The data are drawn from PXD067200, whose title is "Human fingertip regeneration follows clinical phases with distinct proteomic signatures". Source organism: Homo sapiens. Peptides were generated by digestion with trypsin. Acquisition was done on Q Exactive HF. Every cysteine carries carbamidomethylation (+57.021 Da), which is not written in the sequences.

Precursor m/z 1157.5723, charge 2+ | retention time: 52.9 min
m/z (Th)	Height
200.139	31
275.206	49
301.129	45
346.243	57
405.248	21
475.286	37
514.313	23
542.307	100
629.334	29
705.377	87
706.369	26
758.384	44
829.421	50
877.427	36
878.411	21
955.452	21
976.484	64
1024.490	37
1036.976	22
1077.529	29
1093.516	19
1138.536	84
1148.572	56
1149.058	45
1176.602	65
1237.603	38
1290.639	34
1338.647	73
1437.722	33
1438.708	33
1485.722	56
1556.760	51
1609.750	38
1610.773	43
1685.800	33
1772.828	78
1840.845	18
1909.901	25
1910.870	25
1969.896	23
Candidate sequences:
1. KLYHSEAFTVNFGDTEEAKK, very strong, 99%
Formula: C104H156N26O34
Cleavages seen: 16 of 19
Protein's organism: Homo sapiens
Precursor neutral mass: 2313.130 Da
Fragment matches: 275.206 (y2) | 346.243 (y3) | 475.286 (y4) | 705.377 (y6) | 877.427 (y8) | 1024.490 (y9) | 1138.536 (y10) | 1237.603 (y11) | 1338.647 (y12) | 1485.722 (y13) | 1556.760 (y14) | 1685.800 (y15) | 1772.828 (y16) | 1909.901 (y17) | 955.452 (y17²⁺) | 1036.976 (y18²⁺) | 1093.516 (y19²⁺) | 405.248 (b3) | 542.307 (b4) | 629.334 (b5) | 758.384 (b6) | 829.421 (b7) | 976.484 (b8) | 1077.529 (b9) | 1176.602 (b10) | 1290.639 (b11) | 1437.722 (b12) | 1609.750 (b14) | 878.411 (y16-NH3²⁺) | 514.313 (a4) | 1148.572 (prec-H2O²⁺) | 1149.058 (prec-NH3²⁺) | 200.139 (internal AK) | 301.129 (internal YH)